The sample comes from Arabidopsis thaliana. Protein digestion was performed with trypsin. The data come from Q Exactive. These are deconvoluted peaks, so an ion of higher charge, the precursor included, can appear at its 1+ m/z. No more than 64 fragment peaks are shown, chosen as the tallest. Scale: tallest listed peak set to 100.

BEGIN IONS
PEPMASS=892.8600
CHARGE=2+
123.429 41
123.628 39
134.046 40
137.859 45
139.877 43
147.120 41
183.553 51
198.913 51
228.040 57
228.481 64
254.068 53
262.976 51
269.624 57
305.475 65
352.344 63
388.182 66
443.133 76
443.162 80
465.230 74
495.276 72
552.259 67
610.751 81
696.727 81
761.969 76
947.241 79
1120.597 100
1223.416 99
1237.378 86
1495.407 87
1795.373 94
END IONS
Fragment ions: y5 = 465.230, y6 = 552.259
Likeliest peptide: ENLGDDDEDMVSSSSGK, low, 60%
Precursor neutral mass: 1783.705 Da